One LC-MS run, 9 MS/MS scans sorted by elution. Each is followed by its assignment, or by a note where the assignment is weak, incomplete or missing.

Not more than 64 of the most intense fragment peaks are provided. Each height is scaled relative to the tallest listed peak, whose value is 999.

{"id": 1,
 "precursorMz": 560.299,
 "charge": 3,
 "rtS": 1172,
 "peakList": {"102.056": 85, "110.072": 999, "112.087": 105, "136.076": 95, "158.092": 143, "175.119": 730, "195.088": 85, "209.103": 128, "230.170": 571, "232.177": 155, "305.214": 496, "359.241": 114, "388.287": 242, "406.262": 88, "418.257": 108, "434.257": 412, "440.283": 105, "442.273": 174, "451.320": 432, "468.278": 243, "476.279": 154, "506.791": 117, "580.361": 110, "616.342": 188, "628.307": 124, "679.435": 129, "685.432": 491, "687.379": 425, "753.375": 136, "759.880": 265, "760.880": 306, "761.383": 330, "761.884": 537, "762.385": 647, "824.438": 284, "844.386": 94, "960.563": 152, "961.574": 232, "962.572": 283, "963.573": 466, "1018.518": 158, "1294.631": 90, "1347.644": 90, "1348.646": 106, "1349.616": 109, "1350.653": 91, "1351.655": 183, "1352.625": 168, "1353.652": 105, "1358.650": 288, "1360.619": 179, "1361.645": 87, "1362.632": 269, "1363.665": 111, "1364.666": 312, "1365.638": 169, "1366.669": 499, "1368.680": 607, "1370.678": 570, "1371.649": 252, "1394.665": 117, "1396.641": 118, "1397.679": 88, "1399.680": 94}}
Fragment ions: 175.119 = y1, 418.257 = y4^2, 468.278 = b1, 628.307 = b2, 844.386 = b4, 158.092 = y1-NH3, 440.283 = a1, 102.056 = imm E, 112.087 = imm R-NH3, 136.076 = imm Y, 305.214 = intact tag
Sequence: (+304.21)-YC(+57.02)SENNK(+304.21)R
Reliability: 0.90
Mods: a TMTpro tag on the N-terminus, carbamidomethylation on C2 and a TMTpro tag on K7; Calculated monoisotopic mass: 1677.8754 Da

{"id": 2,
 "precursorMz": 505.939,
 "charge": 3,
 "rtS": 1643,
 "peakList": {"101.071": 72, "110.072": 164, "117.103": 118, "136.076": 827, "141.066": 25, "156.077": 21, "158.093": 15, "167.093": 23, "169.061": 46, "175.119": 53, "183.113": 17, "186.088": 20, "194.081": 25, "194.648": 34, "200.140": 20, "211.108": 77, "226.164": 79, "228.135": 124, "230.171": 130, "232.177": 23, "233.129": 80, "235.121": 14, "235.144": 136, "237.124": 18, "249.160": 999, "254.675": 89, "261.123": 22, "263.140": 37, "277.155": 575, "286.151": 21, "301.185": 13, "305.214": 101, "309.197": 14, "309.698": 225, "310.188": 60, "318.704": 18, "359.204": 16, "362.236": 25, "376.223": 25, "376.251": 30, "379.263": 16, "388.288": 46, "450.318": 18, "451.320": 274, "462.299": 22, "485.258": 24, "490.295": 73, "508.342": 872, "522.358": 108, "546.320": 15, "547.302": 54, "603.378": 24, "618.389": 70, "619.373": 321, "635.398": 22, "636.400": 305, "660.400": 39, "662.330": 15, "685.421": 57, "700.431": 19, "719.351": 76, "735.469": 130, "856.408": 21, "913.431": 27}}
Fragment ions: 175.119 = y1, 547.302 = y4, 662.330 = y5, 719.351 = y6, 856.408 = y7, 913.431 = y8, 362.236 = b1, 490.295 = b2, 603.378 = b3, 660.400 = b4, 485.258 = b7^2, 158.093 = y1-NH3, 286.151 = y2-NH3, 462.299 = a2, 101.071 = imm Q, 110.072 = imm H, 305.214 = intact tag
Sequence: (+304.21)-GQLGHGDMIQR
Reliability: 0.90
Mods: a TMTpro tag on the N-terminus; Calculated monoisotopic mass: 1514.7948 Da

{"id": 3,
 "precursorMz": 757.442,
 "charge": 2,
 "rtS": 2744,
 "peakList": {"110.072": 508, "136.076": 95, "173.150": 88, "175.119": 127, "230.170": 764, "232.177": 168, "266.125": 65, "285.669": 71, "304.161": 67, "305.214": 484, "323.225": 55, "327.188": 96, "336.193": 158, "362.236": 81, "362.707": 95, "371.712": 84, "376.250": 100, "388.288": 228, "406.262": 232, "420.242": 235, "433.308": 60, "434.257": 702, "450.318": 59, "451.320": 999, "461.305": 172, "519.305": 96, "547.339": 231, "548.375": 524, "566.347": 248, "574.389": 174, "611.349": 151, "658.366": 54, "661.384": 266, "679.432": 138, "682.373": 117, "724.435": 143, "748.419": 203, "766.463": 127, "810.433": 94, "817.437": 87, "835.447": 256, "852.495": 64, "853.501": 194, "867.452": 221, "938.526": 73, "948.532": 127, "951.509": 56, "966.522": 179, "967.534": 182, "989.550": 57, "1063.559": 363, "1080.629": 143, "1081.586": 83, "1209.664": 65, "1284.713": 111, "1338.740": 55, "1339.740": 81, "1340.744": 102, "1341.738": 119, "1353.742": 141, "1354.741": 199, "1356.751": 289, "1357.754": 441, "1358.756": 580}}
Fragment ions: 451.320 = y1, 566.347 = y2, 679.432 = y3, 766.463 = y4, 853.501 = y5, 967.534 = y6, 1080.629 = y7, 434.257 = b1, 547.339 = b2, 661.384 = b3, 748.419 = b4, 835.447 = b5, 948.532 = b6, 1063.559 = b7, 433.308 = y1-H2O, 817.437 = b5-H2O, 406.262 = a1, 305.214 = intact tag
Sequence: (+304.21)-ELNSSLDK(+304.21)
Reliability: 0.99
Mods: a TMTpro tag on the N-terminus and a TMTpro tag on K8; Calculated monoisotopic mass: 1512.8645 Da

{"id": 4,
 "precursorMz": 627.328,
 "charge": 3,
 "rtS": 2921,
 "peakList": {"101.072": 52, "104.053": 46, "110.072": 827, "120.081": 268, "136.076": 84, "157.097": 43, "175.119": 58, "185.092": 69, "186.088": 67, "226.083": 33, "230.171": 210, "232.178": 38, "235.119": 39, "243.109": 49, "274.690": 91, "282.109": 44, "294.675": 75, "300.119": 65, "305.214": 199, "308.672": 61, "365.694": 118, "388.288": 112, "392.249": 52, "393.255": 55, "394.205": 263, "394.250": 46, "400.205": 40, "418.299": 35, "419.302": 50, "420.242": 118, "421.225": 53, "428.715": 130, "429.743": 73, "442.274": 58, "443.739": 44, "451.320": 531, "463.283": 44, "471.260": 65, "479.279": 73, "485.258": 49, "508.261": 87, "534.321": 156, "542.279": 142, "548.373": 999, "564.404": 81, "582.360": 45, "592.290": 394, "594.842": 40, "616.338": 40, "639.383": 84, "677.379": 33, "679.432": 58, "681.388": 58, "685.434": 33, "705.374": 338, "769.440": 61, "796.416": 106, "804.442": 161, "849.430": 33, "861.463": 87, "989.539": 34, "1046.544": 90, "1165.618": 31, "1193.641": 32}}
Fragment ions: 451.320 = y1, 582.360 = y2, 639.383 = y3, 463.283 = b2, 534.321 = b3, 681.388 = b4, 796.416 = b5, 104.053 = imm M, 120.081 = imm F, 305.214 = intact tag
Sequence: (+304.21)-TGAFDTTNEGMK(+304.21)
Reliability: 0.99
Mods: a TMTpro tag on the N-terminus and a TMTpro tag on K12; Calculated monoisotopic mass: 1878.9643 Da

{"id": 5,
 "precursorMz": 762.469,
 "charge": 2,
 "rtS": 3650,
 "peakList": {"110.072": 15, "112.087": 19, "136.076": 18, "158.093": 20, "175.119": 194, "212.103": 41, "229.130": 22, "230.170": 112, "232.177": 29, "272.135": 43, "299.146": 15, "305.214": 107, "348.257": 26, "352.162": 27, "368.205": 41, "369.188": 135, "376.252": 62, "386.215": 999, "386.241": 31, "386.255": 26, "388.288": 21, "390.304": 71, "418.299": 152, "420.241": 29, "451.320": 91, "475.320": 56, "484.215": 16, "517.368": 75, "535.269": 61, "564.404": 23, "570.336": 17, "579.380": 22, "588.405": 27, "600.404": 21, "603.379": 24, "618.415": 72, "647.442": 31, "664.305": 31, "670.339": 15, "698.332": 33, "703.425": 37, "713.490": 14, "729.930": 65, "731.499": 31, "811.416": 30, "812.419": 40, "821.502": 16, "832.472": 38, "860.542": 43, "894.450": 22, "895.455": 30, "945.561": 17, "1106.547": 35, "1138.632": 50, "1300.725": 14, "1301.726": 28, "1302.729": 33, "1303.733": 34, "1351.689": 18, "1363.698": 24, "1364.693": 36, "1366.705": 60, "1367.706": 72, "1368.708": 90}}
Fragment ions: 451.320 = y1, 579.380 = y2, 821.502 = y4, 376.252 = b1, 475.320 = b2, 588.405 = b3, 703.425 = b4, 832.472 = b5, 945.561 = b6, 348.257 = a1, 305.214 = intact tag
Sequence: (+304.21)-AVIDELQK(+304.21)
Reliability: 0.75
Could also be: (+304.21)-LVEGEIQK(+304.21) [0.15]

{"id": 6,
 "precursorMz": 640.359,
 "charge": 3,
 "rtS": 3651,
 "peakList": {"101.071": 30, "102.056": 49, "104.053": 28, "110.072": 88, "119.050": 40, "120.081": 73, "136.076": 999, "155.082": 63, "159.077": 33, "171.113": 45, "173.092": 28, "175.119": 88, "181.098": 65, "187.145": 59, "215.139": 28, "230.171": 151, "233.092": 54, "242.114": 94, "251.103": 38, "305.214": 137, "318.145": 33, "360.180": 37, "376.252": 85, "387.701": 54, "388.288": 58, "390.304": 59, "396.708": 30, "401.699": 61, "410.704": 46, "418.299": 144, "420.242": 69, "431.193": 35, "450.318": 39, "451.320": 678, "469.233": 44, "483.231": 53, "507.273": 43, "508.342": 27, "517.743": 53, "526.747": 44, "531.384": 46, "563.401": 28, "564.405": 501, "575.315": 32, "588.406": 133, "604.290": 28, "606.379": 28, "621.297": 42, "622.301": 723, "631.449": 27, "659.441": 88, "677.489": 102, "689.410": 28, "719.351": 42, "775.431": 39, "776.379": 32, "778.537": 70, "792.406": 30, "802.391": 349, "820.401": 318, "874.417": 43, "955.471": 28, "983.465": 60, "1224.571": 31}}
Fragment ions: 451.320 = y1, 564.405 = y2, 677.489 = y3, 778.537 = y4, 420.242 = b1, 507.273 = b2, 622.301 = b3, 719.351 = b4, 820.401 = b5, 983.465 = b6, 604.290 = b3-H2O, 802.391 = b5-H2O, 1224.571 = b9-H2O, 792.406 = a5, 955.471 = a6, 155.082 = int AT-H2O, 159.077 = int SA, 173.092 = int AT, 187.145 = int TL-CO, 215.139 = int TL, 233.092 = int YS-H2O, 251.103 = int YS, 136.076 = imm Y, 305.214 = intact tag
Sequence: (+304.21)-DSDPTYSATLLK(+304.21)
Reliability: 0.99
Mods: a TMTpro tag on the N-terminus and a TMTpro tag on K12; Calculated monoisotopic mass: 1918.0545 Da

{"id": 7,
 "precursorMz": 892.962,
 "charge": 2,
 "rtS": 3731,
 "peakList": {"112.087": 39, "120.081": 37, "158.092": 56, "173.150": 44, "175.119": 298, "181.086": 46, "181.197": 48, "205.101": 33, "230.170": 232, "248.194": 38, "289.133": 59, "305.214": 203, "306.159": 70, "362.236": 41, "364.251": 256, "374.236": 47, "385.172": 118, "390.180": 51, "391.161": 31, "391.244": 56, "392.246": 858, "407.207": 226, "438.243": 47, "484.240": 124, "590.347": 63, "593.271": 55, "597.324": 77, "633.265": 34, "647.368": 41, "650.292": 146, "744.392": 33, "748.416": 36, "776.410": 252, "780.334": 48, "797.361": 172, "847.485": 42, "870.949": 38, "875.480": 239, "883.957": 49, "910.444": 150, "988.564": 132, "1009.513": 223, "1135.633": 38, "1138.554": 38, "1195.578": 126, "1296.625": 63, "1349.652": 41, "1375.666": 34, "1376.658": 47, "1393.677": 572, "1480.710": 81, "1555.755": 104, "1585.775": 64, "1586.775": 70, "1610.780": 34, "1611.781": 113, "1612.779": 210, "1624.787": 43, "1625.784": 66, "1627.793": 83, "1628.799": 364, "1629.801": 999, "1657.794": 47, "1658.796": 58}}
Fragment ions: 175.119 = y1, 306.159 = y2, 407.207 = y3, 593.271 = y5, 650.292 = y6, 797.361 = y7, 910.444 = y8, 1009.513 = y9, 1138.554 = y10, 1195.578 = y11, 1296.625 = y12, 1393.677 = y13, 392.246 = b1, 590.347 = b3, 647.368 = b4, 776.410 = b5, 875.480 = b6, 988.564 = b7, 1135.633 = b8, 158.092 = y1-NH3, 289.133 = y2-NH3, 390.180 = y3-NH3, 633.265 = y6-NH3, 780.334 = y7-NH3, 1375.666 = y13-H2O, 1376.658 = y13-NH3, 364.251 = a1, 748.416 = a5, 847.485 = a6, 883.957 = prec-H2O^2, 385.172 = int PTGE, 391.161 = int FGGE, 484.240 = int PTGEV, 597.324 = int PTGEVI, 112.087 = imm R-NH3, 120.081 = imm F, 305.214 = intact tag
Sequence: (+304.21)-SPTGEVIFGGETMR
Reliability: 0.99
Mods: a TMTpro tag on the N-terminus; Calculated monoisotopic mass: 1783.9099 Da

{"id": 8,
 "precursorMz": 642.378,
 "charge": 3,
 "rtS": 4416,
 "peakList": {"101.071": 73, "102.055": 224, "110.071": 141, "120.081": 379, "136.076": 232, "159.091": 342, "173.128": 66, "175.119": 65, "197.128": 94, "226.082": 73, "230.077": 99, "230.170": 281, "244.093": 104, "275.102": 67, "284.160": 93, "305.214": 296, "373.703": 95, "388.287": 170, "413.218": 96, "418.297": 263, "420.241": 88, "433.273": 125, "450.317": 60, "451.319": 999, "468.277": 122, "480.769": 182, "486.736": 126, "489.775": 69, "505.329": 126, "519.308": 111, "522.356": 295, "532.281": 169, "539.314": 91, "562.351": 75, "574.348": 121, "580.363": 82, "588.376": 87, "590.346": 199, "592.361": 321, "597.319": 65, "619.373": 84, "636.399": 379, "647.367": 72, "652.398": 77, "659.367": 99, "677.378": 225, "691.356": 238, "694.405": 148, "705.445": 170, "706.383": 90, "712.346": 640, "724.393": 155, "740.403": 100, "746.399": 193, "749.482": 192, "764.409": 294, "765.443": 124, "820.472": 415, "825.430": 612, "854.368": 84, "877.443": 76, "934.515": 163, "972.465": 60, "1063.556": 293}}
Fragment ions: 451.319 = y1, 522.356 = y2, 636.399 = y3, 749.482 = y4, 418.297 = b1, 505.329 = b2, 592.361 = b3, 705.445 = b4, 820.472 = b5, 934.515 = b6, 1063.556 = b7, 619.373 = y3-NH3, 574.348 = b3-H2O, 102.055 = imm E, 305.214 = intact tag
Sequence: (+304.21)-ISSIDNEIINAK(+304.21)
Reliability: 0.99
Mods: a TMTpro tag on the N-terminus and a TMTpro tag on K12; Calculated monoisotopic mass: 1924.1126 Da

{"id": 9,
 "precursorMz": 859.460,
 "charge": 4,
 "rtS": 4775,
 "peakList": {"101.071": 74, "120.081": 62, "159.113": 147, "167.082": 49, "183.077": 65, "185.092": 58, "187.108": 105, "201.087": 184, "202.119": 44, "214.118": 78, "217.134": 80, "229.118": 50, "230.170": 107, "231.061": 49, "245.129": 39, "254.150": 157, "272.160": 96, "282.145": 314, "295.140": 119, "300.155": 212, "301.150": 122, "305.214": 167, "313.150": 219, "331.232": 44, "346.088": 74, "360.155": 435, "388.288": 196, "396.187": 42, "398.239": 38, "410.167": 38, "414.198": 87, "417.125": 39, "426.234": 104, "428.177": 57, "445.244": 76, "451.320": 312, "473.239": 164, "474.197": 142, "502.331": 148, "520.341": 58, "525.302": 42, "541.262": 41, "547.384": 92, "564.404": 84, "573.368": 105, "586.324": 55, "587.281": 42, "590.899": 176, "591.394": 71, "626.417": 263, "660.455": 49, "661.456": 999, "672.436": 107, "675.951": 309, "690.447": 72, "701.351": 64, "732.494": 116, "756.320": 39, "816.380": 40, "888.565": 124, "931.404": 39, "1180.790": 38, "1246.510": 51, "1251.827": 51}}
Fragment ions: 451.320 = y1, 564.404 = y2, 661.456 = y3, 331.232 = y3^2, 547.384 = y4^2, 1180.790 = y5, 590.899 = y5^2, 1251.827 = y6, 626.417 = y6^2, 675.951 = y7^2, 732.494 = y8^2, 888.565 = y11^2, 201.087 = b2, 300.155 = b3, 414.198 = b4, 183.077 = b2-H2O, 282.145 = b3-H2O, 396.187 = b4-H2O, 756.320 = b7-NH3, 272.160 = a3, 159.113 = int SV-CO, 167.082 = int PS-H2O, 185.092 = int PS, 187.108 = int SV, 214.118 = int VN, 217.134 = int PF-CO, 229.118 = int DL, 231.061 = int DD, 245.129 = int PF, 295.140 = int PSQ-H2O, 301.150 = int SVN, 313.150 = int PSQ, 346.088 = int DDD, 360.155 = int PFD, 417.125 = int DDDA, 426.234 = int PSQI, 428.177 = int DPSQ, 473.239 = int PFDL, 474.197 = int NPFD, 502.331 = int SK(+304.21)-H2O, 520.341 = int SK(+304.21), 525.302 = int PSQIV, 586.324 = int PFDLL, 690.447 = int VASK(+304.21), 701.351 = int PFDLLD, 101.071 = imm Q, 120.081 = imm F, 305.214 = intact tag
Sequence: (+42.01)-ASVNPFDLLDDDAEDPSQIVASK(+304.21)PLK(+304.21)
Reliability: 0.90
Mods: acetylation on the N-terminus, a TMTpro tag on K23 and a TMTpro tag on K26; Calculated monoisotopic mass: 3433.8114 Da

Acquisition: Sampled organism(s): Arabidopsis thaliana. Nine-day-old seedlings were lysed in SDT buffer, digested with trypsin by FASP, and 100 µg peptides per sample were TMT-labelled. The pooled peptides were fractionated and analysed by LC-MS/MS on a Q Exactive HF. Sample conditions: material: seedlings; medium: MS solid medium. Proteolysis: trypsin. Spectra were acquired by HCD fragmentation; the instrument was Q Exactive HF.